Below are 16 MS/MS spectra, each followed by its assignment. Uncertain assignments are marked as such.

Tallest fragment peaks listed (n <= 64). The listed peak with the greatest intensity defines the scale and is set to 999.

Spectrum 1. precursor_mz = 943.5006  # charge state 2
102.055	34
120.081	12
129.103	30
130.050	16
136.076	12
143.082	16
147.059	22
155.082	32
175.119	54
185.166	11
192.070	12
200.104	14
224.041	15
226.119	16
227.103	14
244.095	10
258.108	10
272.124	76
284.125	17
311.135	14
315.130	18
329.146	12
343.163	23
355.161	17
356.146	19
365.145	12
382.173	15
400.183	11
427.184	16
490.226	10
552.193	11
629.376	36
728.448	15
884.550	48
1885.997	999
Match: VIC[+71.0371]NASVEDRVPPFLR, 90%
What each peak is: 102.055 is imm E, 120.081 is imm F, 175.119 is y1, 185.166 is a2, 629.376 is y5, 728.448 is y6, 884.550 is y7, 1885.997 is prec

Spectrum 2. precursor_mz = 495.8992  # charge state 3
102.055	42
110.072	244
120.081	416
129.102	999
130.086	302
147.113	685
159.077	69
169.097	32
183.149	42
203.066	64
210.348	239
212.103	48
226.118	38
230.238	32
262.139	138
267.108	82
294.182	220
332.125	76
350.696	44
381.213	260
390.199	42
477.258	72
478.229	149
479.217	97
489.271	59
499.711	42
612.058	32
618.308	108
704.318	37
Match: KGTADEEHEVQDK, 90%
What each peak is: 102.055 is imm E, 110.072 is imm H, 129.102 is y1-H2O, 130.086 is y1-NH3, 147.113 is y1, 169.097 is b2-NH3, 262.139 is y2, 390.199 is y3, 489.271 is y4, 618.308 is y5

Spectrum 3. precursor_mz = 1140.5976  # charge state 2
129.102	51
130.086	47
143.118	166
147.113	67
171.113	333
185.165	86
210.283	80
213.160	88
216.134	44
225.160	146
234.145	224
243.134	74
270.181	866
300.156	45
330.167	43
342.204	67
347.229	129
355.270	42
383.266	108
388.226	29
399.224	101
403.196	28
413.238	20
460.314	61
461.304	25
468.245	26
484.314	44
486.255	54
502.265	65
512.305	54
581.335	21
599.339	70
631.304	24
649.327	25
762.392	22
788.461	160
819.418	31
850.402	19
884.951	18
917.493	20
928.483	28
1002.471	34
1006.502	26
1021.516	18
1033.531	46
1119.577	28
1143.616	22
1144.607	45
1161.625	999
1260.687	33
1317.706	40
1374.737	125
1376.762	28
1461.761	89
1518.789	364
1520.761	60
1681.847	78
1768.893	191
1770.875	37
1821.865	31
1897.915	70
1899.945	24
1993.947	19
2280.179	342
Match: GIVIESYGSGGVPFEGRDILSK, 99%
What each peak is: 129.102 is y1-H2O, 130.086 is y1-NH3, 143.118 is a2, 147.113 is y1, 171.113 is b2, 185.165 is IV-CO internal, 213.160 is IV internal, 216.134 is y2-H2O, 234.145 is y2, 243.134 is IE internal, 270.181 is b3, 330.167 is IES internal, 342.204 is VIE internal, 347.229 is y3, 355.270 is a4, 383.266 is b4, 460.314 is y4, 484.314 is a5, 512.305 is b5, 581.335 is b6-H2O, 599.339 is b6, 762.392 is b7, 788.461 is y7, 819.418 is b8, 884.951 is y17++, 917.493 is y8, 1002.471 is b11-H2O, 1119.577 is b12, 1143.616 is y10-H2O, 1144.607 is y10-NH3, 1161.625 is y10, 1260.687 is y11, 1317.706 is y12, 1374.737 is y13, 1461.761 is y14, 1518.789 is y15, 1681.847 is y16, 1768.893 is y17, 1897.915 is y18, 1993.947 is y19-NH3, 2280.179 is prec

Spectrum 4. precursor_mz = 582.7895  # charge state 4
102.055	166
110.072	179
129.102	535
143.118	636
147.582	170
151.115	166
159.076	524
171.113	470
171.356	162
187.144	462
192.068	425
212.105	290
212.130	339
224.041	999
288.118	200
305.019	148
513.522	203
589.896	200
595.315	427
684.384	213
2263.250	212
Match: TGEVQTLTEKIEEAGM(ox)PDHVK, 60% or other, 40%
What each peak is: 102.055 is imm E, 110.072 is imm H, 129.102 is y1-H2O, 159.076 is b2, 288.118 is b3, 595.315 is y5

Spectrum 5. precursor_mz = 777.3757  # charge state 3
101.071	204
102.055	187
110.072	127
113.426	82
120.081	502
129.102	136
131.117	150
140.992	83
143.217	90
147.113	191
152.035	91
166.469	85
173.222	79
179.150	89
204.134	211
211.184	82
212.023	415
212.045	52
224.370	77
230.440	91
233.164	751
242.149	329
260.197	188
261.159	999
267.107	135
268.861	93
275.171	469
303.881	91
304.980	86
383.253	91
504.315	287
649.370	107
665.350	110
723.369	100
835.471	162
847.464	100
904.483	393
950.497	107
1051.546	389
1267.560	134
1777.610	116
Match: HELTIEEADNDLDGLNYLAGK, 90%
What each peak is: 102.055 is imm E, 110.072 is imm H, 129.102 is y1-H2O, 147.113 is y1, 204.134 is y2, 242.149 is LAG internal, 267.107 is b2, 275.171 is y3, 665.350 is y6, 723.369 is b6, 835.471 is y8, 950.497 is y9, 1267.560 is b11

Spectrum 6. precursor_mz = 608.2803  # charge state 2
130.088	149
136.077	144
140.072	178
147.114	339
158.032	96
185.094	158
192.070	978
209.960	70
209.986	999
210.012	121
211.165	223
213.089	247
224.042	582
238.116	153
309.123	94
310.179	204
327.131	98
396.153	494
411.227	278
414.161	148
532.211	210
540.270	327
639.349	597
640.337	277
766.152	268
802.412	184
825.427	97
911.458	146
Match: (pyro)-QTNSYVETYK, 99%
What each peak is: 130.088 is y1-NH3, 136.077 is imm Y, 147.114 is y1, 185.094 is a2, 213.089 is b2, 309.123 is b3-H2O, 310.179 is y2, 327.131 is b3, 396.153 is b4-H2O, 411.227 is y3, 414.161 is b4, 540.270 is y4, 802.412 is y6

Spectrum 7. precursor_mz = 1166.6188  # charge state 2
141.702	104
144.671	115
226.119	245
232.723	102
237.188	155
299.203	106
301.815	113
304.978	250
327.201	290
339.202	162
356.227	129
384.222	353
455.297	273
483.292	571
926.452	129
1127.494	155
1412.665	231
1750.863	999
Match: VVAGVGVPQITAIYDC[+71.0371]ATEARK, 60% or other, 40%
What each peak is: 299.203 is a4, 327.201 is b4, 339.202 is PQI internal, 455.297 is a6, 483.292 is b6, 1127.494 is y9, 1412.665 is y12, 1750.863 is y15

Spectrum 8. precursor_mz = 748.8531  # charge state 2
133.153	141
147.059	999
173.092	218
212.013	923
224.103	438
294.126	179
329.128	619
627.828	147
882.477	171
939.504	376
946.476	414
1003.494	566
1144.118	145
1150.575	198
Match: ATC[+71.0371]FGPAGATGVM[+15.9949]AR, 90%
What each peak is: 173.092 is b2, 329.128 is b3-H2O, 882.477 is y10-CH4SO, 939.504 is y11-CH4SO, 946.476 is y10, 1003.494 is y11, 1150.575 is y12

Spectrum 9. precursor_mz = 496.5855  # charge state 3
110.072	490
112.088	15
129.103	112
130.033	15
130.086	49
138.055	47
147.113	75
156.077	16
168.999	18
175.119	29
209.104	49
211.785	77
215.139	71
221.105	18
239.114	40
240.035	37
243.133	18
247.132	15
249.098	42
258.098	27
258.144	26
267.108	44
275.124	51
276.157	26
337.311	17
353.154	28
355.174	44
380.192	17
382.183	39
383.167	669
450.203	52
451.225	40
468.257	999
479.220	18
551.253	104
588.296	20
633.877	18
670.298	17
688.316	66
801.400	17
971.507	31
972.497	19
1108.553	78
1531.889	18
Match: IEHHAVLHTC[+71.0371]EK, 90%
What each peak is: 110.072 is imm H, 129.103 is y1-H2O, 130.086 is y1-NH3, 147.113 is y1, 215.139 is a2, 243.133 is b2, 258.144 is y2-H2O, 276.157 is y2, 380.192 is b3, 450.203 is y3, 551.253 is y4, 588.296 is b5, 670.298 is y5-H2O, 688.316 is y5, 801.400 is y6, 971.507 is y8, 1108.553 is y9

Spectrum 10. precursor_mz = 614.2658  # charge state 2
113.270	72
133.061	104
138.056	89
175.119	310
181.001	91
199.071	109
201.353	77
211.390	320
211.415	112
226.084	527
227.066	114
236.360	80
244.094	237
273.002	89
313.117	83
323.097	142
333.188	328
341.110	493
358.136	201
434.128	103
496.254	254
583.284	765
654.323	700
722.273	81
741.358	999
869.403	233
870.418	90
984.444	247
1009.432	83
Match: ENDQSASYSAR, 99%
What each peak is: 175.119 is y1, 226.084 is b2-H2O, 227.066 is b2-NH3, 244.094 is b2, 333.188 is y3, 341.110 is b3-H2O, 358.136 is NDQ internal, 496.254 is y4, 583.284 is y5, 654.323 is y6, 741.358 is y7, 869.403 is y8, 984.444 is y9

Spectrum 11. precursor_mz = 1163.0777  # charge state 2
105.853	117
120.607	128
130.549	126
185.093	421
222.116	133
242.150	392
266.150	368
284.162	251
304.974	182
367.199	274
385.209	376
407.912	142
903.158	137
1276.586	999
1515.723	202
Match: IQPSVTPSPAAPPSTDQLMMEK, 60% or other, 40%
What each peak is: 242.150 is b2, 266.150 is APP internal, 284.162 is PSV internal, 385.209 is PSVT internal, 1276.586 is y11, 1515.723 is y14

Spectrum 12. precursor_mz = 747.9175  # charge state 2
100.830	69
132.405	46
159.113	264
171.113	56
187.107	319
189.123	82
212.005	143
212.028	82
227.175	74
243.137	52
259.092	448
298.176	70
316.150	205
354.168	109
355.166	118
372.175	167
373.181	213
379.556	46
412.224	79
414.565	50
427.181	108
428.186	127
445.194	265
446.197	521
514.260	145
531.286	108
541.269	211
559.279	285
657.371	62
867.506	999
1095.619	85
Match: LGAGTDIPIGSPIAGR, 90%
What each peak is: 171.113 is b2, 298.176 is SPI internal, 657.371 is y7, 867.506 is y9, 1095.619 is y11

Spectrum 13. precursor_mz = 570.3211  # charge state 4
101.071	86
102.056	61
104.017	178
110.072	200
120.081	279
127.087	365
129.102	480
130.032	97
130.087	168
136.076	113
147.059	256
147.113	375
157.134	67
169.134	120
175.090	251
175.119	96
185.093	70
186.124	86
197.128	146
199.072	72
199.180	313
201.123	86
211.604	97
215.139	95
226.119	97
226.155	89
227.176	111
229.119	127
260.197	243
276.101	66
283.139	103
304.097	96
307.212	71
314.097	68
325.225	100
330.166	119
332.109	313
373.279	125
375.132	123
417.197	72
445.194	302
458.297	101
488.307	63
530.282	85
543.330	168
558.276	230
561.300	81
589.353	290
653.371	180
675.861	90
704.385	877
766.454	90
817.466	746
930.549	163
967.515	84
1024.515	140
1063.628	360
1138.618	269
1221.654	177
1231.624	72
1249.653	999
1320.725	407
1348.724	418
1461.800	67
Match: KPVFAIC[+71.0371]HGPQVLIDTDLLK, 90%
What each peak is: 101.071 is imm Q, 110.072 is imm H, 120.081 is imm F, 129.102 is y1-H2O, 130.087 is y1-NH3, 147.113 is y1, 169.134 is PV-CO internal, 197.128 is PV internal, 199.180 is LI-CO internal, 201.123 is ID-CO internal, 226.119 is PQ internal, 226.155 is b2, 227.176 is LI internal, 229.119 is ID internal, 260.197 is y2, 283.139 is GPQ internal, 307.212 is b3-H2O, 314.097 is DTD-H2O internal, 325.225 is b3, 330.166 is IDT internal, 332.109 is DTD internal, 373.279 is y3, 445.194 is IDTD internal, 488.307 is y4, 543.330 is b5, 561.300 is b10++, 589.353 is y5, 704.385 is y6, 817.466 is y7, 930.549 is y8, 967.515 is b8, 1221.654 is a11, 1231.624 is b11-H2O, 1249.653 is b11, 1320.725 is a12, 1348.724 is b12, 1461.800 is b13

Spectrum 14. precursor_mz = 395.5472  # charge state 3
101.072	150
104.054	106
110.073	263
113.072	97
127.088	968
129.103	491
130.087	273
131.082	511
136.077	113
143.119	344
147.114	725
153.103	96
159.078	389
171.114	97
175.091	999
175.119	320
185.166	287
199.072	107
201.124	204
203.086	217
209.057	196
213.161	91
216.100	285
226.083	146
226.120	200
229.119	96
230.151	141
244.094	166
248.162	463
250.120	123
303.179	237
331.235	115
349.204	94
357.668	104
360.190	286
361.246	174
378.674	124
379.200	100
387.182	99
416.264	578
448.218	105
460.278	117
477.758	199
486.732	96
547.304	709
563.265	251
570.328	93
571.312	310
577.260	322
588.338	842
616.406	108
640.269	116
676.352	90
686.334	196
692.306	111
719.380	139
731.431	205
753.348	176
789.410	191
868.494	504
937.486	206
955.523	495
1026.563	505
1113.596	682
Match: ASASHDAAIITK, 99%
What each peak is: 110.073 is imm H, 129.103 is y1-H2O, 130.087 is y1-NH3, 131.082 is a2, 147.114 is y1, 159.078 is b2, 230.151 is y2-H2O, 248.162 is y2, 361.246 is y3, 616.406 is y6, 640.269 is b7, 731.431 is y7, 868.494 is y8, 937.486 is b10, 955.523 is y9, 1026.563 is y10, 1113.596 is y11

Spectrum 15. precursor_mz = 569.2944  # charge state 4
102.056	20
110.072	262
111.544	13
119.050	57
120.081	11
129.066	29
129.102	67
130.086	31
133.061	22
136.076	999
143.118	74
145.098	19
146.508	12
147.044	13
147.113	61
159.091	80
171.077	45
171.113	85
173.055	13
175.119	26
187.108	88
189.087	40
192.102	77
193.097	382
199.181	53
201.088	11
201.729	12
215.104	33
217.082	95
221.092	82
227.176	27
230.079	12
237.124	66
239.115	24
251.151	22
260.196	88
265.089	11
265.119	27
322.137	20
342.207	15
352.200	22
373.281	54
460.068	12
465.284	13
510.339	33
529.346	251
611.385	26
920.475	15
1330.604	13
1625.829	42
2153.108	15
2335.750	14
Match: LGYTDVDEWREWLTHILK, 90%
What each peak is: 102.056 is imm E, 110.072 is imm H, 129.102 is y1-H2O, 130.086 is y1-NH3, 136.076 is imm Y, 143.118 is a2, 147.113 is y1, 159.091 is imm W, 171.113 is b2, 187.108 is DV-CO internal, 189.087 is TD-CO internal, 193.097 is GY-CO internal, 199.181 is IL-CO internal, 215.104 is DV internal, 217.082 is TD internal, 221.092 is GY internal, 227.176 is IL internal, 237.124 is YT-CO internal, 239.115 is TH internal, 251.151 is HI internal, 260.196 is y2, 265.119 is YT internal, 322.137 is GYT internal, 352.200 is LTH internal, 373.281 is y3, 465.284 is LTHI internal, 510.339 is y4, 611.385 is y5, 920.475 is y14++, 1625.829 is y12

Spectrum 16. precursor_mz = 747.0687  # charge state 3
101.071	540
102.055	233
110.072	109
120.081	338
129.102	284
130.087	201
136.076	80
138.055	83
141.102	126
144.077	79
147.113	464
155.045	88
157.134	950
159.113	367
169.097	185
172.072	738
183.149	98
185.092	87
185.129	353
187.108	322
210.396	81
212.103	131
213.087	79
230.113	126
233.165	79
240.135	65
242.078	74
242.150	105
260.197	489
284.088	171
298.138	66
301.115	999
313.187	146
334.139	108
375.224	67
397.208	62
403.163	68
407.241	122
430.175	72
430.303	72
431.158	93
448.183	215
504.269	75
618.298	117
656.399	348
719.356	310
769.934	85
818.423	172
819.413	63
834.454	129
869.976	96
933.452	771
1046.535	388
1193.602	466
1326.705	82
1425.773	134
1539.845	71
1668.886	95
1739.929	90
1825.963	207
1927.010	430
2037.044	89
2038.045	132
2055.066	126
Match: ALQTSAELIQAGERDPEAVIK, 99%
What each peak is: 101.071 is imm Q, 102.055 is imm E, 129.102 is y1-H2O, 130.087 is y1-NH3, 147.113 is y1, 157.134 is a2, 185.129 is b2, 260.197 is y2, 298.138 is PEA internal, 313.187 is b3, 397.208 is b4-NH3, 430.303 is y4, 656.399 is y6, 769.934 is y14++, 834.454 is y15++, 869.976 is y16++, 1425.773 is y13, 1825.963 is y17, 1927.010 is y18, 2038.045 is y19-NH3, 2055.066 is y19

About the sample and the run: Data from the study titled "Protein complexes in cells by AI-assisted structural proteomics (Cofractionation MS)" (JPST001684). Sampled organism(s): Bacillus subtilis subsp. subtilis str. 168. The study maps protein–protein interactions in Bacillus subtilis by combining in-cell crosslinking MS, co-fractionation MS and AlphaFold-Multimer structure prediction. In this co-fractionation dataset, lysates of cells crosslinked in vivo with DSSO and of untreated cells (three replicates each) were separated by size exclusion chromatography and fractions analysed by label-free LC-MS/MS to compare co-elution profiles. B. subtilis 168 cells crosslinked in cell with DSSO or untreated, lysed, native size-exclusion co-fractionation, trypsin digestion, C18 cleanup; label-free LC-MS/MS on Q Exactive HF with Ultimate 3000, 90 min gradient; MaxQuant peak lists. Proteins were proteolysed with trypsin.